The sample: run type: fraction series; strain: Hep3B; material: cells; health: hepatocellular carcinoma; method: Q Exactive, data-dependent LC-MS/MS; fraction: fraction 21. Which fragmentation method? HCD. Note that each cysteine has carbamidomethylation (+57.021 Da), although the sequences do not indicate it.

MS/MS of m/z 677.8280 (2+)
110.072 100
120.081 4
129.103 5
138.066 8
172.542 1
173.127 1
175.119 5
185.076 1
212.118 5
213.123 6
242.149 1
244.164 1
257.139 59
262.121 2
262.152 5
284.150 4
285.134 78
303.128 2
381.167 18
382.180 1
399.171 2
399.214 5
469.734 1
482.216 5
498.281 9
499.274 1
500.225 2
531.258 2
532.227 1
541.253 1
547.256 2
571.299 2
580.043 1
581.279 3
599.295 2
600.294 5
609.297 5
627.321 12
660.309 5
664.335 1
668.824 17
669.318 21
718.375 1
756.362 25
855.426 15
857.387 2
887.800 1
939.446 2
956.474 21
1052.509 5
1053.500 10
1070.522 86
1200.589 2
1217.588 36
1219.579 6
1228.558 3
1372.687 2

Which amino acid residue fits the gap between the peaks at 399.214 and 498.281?
The distance between the peaks is 99.067, which fits the residue mass of valine (V), 99.068.

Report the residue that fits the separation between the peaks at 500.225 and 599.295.
The two peaks differ by 99.070; this matches valine (V), residue mass 99.068.

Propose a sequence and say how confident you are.
HFNTVEEVHSR (0.99)

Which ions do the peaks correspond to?
y1+ (175.12), y2+ (262.15), y3+ (399.21), y4+ (498.28), y5+ (627.32), y6+ (756.36), y7+ (855.43), y8+ (956.47), y9+ (1070.52), y10+ (1217.59), y10++ (609.30), b2+ (285.13), b4+ (500.23), b5+ (599.30), b7+ (857.39), b9++ (547.26), y3-NH3+ (382.18), y8-NH3+ (939.45), y8-H2O++ (469.73), y9-H2O+ (1052.51), y9-NH3+ (1053.50), y10-H2O++ (600.29), b3-H2O+ (381.17), b4-H2O+ (482.22), b5-H2O+ (581.28), a2+ (257.14), a5+ (571.30), p-H2O++ (668.82), p-NH3++ (669.32), imm(H) (110.07), imm(F) (120.08)

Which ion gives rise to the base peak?
The peak at m/z 110.072 comes from imm(H), that is, the immonium ion of histidine.